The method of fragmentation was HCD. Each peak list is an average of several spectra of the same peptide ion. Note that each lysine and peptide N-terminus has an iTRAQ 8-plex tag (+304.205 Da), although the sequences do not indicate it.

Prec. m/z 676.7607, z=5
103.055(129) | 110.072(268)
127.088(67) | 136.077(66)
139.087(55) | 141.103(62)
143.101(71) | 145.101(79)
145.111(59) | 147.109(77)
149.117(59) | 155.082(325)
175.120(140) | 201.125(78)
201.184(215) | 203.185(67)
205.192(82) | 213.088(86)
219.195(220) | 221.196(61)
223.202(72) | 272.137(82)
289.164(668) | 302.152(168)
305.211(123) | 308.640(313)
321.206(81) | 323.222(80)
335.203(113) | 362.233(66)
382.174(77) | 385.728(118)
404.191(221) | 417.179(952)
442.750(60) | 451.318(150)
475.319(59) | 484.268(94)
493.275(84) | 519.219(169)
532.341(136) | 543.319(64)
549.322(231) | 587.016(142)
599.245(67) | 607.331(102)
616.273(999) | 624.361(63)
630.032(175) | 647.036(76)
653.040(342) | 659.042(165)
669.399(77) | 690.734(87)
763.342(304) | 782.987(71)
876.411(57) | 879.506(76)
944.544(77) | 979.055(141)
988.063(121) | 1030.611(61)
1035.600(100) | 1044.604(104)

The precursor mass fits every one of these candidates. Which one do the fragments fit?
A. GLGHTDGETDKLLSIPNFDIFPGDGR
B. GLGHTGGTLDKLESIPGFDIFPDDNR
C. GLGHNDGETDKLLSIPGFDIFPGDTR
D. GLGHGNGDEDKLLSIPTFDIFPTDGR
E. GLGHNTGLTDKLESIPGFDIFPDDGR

The answer is B. Matched b and y ions per candidate: 9 for A, 24 for B, 6 for C, 6 for D and 7 for E.

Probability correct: 99%
Assigned peaks: 175.120: y1+, 289.164: y2+, 404.191: y3+, 519.219: y4+, 616.273: y5+, 308.640: y5++, 763.342: y6+, 382.174: y6++, 362.233: b1+, 475.319: b2+, 532.341: b3+, 669.399: b4+, 335.203: b4++, 385.728: b5++, 442.750: b7++, 493.275: b8++, 607.331: b10++, 549.322: b11+++, 587.016: b12+++, 944.544: b13++, 630.032: b13+++, 988.063: b14++, 659.042: b14+++, 1044.604: b15++, 272.137: y2-NH3+, 599.245: y5-NH3+, 484.268: b8-H2O++, 979.055: b14-H2O++, 1035.600: b15-H2O++, 127.088: PG-CO internal, 155.082: PG internal, 201.125: SI internal, 213.088: PD internal, 302.152: PGF internal, 417.179: PGFD internal, 110.072: imm H, 305.211: intact tag